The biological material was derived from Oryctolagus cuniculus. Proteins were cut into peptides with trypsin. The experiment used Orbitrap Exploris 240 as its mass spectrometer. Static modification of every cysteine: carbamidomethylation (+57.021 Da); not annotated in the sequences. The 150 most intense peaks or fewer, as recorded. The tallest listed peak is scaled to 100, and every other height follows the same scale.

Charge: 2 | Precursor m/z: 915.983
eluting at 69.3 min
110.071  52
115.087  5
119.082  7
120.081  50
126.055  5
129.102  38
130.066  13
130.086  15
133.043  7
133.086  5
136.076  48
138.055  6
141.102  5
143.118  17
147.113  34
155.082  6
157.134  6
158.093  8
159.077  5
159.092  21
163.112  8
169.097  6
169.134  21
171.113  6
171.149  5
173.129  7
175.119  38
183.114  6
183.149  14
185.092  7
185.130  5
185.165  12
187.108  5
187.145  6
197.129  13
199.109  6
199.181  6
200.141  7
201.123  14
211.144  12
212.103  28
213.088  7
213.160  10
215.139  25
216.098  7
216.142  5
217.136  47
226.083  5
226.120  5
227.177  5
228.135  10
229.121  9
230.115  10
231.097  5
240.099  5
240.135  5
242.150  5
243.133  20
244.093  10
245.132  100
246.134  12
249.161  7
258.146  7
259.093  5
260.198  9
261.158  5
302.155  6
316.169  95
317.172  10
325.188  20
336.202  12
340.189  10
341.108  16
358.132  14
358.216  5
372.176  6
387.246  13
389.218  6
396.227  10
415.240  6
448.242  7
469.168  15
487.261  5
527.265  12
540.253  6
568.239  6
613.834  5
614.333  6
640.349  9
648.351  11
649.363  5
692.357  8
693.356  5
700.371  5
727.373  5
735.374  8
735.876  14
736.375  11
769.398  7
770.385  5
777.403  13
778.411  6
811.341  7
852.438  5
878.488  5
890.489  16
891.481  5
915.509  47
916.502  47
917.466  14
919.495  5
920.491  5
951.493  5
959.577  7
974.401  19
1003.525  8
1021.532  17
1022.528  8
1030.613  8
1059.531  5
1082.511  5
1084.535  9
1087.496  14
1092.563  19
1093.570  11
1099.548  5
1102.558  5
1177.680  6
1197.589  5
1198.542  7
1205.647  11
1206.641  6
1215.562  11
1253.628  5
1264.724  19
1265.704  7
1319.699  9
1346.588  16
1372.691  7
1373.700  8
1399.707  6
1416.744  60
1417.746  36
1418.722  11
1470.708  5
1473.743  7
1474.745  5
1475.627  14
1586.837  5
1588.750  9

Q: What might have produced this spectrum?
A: LMAVPNLAMLETVDSVK
Certainty: probable, 90%

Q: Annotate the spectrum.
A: 147.113 [y1], 448.242 [y4], 648.351 [y6], 777.403 [y7], 890.489 [y8], 1021.532 [y9], 1092.563 [y10], 1205.647 [y11], 1319.699 [y12], 1416.744 [y13], 1586.837 [y15], 245.132 [b2], 316.169 [b3], 415.240 [b4], 129.102 [y1-H2O], 130.086 [y1-NH3], 1003.525 [y9-H2O], 1399.707 [y13-NH3], 700.371 [y13-NH3^2], 217.136 [a2], 387.246 [a4], 302.155 [internal MAV], 325.188 [internal PNL], 396.227 [internal PNLA], 527.265 [internal PNLAM], 640.349 [internal PNLAML], 246.134 [b2+i], 317.172 [b3+i], 778.411 [y7+i], 1022.528 [y9+i], 1093.570 [y10+i], 1206.641 [y11+i], 1417.746 [y13+i]
Apparently also in the isolation window: FPLEMQIYCFDVDR, charge 2, m/z 916.92; its peaks: 175.119 [y1], 358.216 [b3], 389.218 [y3], 811.341 [y6], 974.401 [y7], 1087.496 [y8], 1346.588 [y10], 1475.627 [y11]